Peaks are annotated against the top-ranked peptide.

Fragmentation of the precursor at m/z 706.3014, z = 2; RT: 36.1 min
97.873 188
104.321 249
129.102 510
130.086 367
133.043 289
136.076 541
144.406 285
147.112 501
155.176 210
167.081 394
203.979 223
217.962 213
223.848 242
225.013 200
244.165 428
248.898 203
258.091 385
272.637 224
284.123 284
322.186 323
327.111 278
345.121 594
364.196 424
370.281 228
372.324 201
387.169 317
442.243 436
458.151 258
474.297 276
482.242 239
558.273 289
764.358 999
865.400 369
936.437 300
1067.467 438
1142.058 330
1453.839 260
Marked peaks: 147.112 is y(1) +K, 764.358 is y(7), 865.400 is y(8) +T, 936.437 is y(9) +A, 1067.467 is y(10) +M, 258.091 is b(2) +C(cam)P, 345.121 is b(3) +S, 129.102 is y(1)-H2O, 130.086 is y(1)-NH3, 327.111 is b(3)-H2O, 458.151 is b(4)-H2O, 133.043 is a(1), 284.123 is int(PAD), 387.169 is int(PSMA), 136.076 is immonium Y
Potential peptides:
1. C(cam)PSMATPADNYGK - 99%
Theoretical neutral mass: 1410.5908 Da; Error: -1.8 ppm; Explained intensity: 51%; Bonds covered: 6 of 12; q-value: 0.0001; Protein: Betaine--homocysteine S-methyltransferase 1-like (LOC115582329, A0A671UW19); Protein's organism: Sparus aurata; Stretches of unproven order: C1-P2, P7-G12

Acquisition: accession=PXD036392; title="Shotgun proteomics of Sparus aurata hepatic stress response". The specimen is from Sparus aurata. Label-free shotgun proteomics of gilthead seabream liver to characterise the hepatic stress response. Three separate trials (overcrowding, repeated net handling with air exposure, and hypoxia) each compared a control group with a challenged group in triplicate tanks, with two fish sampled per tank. Experimental condition: material: liver; trial: net handling; time: 45 days. Cleaved with trypsin. Spectra from Q Exactive.